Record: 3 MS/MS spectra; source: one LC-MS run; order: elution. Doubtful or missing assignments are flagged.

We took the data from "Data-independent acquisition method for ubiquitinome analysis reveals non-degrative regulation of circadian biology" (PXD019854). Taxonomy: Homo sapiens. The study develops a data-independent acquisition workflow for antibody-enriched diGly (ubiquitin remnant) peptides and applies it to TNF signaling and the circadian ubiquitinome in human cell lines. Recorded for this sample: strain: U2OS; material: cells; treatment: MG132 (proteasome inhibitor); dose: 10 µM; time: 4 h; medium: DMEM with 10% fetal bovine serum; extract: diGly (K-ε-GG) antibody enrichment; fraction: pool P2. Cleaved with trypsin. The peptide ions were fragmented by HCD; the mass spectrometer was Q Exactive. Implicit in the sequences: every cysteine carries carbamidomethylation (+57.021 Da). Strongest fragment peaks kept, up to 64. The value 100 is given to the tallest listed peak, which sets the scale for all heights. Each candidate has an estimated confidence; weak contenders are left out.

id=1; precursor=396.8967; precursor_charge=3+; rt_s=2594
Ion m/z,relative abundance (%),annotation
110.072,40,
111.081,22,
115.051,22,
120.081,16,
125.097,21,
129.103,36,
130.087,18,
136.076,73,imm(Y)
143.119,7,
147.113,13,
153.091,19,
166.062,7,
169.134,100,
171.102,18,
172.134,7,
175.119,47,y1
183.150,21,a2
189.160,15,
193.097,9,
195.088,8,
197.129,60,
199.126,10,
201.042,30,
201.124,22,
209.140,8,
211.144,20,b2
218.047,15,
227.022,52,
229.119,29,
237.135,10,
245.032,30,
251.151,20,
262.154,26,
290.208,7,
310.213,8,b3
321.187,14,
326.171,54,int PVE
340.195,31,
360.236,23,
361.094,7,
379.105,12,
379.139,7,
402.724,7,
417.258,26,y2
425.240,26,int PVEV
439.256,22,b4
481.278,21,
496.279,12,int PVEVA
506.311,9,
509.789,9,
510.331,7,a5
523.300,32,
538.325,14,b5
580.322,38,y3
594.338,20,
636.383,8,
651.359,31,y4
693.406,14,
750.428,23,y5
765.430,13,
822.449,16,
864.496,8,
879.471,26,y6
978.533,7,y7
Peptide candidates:
1. LPVEVAYK(gg)R (confident, 98%)
Molecular formula: C54H89N15O15
Protein's organism: Homo sapiens

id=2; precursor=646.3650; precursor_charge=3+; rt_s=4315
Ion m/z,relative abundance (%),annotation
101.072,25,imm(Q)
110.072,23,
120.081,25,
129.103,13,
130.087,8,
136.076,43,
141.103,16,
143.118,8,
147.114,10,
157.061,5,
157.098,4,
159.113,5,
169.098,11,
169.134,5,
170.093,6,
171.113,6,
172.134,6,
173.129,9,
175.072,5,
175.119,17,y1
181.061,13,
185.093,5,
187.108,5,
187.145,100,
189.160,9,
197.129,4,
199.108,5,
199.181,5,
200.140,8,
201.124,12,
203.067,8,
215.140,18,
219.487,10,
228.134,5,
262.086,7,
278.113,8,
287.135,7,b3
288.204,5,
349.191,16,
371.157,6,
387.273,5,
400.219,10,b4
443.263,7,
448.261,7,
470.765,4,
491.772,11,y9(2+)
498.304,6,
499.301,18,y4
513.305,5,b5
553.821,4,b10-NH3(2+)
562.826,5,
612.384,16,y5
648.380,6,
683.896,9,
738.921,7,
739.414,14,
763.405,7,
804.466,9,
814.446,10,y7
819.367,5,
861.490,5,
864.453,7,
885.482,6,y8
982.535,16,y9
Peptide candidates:
1. ASQLIK(gg)SIPASDLPQVR (confident, 98%)
Molecular formula: C84H145N25O27
Protein's organism: Homo sapiens

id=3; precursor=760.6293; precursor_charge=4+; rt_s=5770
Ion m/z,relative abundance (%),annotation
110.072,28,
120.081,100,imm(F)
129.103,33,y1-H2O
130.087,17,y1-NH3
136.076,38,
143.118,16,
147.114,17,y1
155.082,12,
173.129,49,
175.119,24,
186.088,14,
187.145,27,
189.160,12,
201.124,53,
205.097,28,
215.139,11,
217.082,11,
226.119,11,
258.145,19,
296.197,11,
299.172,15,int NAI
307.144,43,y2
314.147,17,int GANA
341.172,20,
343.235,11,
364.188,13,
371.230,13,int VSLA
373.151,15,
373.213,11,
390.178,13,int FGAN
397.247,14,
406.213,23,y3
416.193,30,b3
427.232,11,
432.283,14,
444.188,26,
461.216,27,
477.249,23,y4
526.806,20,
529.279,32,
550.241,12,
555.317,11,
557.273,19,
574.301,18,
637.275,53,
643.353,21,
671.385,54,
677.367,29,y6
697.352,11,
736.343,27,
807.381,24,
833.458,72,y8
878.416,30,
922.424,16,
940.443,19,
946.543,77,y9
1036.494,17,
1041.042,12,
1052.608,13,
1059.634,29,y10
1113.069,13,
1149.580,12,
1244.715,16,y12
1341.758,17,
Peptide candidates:
1. (ac)-MIEMDGTENKSK(gg)FGANAILGVSLAVCK (possible, 50%)
2. (ac)-MIEMDGTENK(gg)SKFGANAILGVSLAVCK (possible, 40%)
Positional isomers that this scan does not fully resolve.
Protein's organism: Homo sapiens